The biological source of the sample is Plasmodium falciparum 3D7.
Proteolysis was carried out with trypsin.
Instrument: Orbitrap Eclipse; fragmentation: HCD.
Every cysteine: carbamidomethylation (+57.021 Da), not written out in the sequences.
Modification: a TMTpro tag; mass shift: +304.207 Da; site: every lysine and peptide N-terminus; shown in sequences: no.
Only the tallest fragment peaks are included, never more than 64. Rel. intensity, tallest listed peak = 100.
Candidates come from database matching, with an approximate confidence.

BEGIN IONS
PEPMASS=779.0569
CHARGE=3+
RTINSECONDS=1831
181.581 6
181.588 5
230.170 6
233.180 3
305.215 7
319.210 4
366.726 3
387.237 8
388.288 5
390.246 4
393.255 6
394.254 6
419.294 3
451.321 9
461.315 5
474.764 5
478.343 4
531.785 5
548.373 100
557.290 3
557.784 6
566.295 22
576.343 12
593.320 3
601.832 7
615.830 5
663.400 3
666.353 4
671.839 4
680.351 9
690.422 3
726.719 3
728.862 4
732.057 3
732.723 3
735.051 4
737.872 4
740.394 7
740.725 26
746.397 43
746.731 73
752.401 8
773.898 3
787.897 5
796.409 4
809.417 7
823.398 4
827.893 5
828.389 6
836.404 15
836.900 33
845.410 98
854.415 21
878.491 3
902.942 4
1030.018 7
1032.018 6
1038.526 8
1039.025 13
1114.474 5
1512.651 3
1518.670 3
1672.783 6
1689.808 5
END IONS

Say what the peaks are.
451.321 -> y1 +K, 548.373 -> y2 +P, 663.400 -> y3 +D, 878.491 -> y5 +NT, 461.315 -> b1 +R, 576.343 -> b2 +D, 366.726 -> b3²⁺ +R, 474.764 -> b5²⁺ +SE, 531.785 -> b6²⁺ +N, 566.295 -> b7-H3PO4²⁺, 615.830 -> b8-H3PO4²⁺, 680.351 -> b9-H3PO4²⁺, 787.897 -> b11-H3PO4²⁺, 1689.808 -> b12-H3PO4, 845.410 -> b12-H3PO4²⁺, 746.397 -> prec-H3PO4³⁺, 305.215 -> tag ion, 746.731 -> prec-H3PO4³⁺+i

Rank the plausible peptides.
1. RDRSENS[+79.9663]VENTDPK, 99%